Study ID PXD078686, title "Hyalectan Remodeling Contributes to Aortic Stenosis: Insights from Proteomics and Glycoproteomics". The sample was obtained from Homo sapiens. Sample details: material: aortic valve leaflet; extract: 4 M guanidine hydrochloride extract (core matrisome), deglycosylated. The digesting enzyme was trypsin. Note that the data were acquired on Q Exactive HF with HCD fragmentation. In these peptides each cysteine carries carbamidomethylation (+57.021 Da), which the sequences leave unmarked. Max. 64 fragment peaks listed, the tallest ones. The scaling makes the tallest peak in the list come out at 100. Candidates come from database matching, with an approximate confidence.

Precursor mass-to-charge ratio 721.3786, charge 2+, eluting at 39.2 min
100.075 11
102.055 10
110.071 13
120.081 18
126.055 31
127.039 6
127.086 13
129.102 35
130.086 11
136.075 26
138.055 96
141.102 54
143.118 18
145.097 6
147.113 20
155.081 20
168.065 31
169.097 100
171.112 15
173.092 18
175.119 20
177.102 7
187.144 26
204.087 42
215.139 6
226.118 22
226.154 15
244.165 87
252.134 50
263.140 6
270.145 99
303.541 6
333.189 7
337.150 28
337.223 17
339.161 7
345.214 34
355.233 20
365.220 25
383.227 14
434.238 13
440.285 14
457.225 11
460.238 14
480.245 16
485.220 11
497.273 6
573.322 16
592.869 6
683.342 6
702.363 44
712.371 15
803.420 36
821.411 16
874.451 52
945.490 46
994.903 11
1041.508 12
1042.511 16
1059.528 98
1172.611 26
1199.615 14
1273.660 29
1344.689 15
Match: PATINAATELDTPK, very high, 99%
PTMs: none
Explained intensity: 67%
Bonds covered: 13 of 13
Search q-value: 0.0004
Source protein: Tenascin (TNC, P24821)
Residues: 976-989
Neutral mass: 1440.743 Da
Assignments: 102.055 imm. E; 129.102 y1-H2O; 130.086 y1-NH3; 141.102 a2; 145.097 int AT-CO; 147.113 y1; 155.081 int AT-H2O; 169.097 b2; 173.092 int AT; 187.144 int TI-CO; 215.139 int TI; 226.154 y2-H2O; 244.165 y2; 252.134 b3-H2O; 270.145 b3; 345.214 y3; 355.233 a4; 365.220 b4-H2O; 383.227 b4; 460.238 y4; 480.245 b5-NH3; 497.273 b5; 573.322 y5; 702.363 y6; 712.371 precursor-H2O^2; 803.420 y7; 874.451 y8; 945.490 y9; 1041.508 y10-H2O; 1042.511 y10-NH3; 1059.528 y10; 1172.611 y11; 1273.660 y12; 1344.689 y13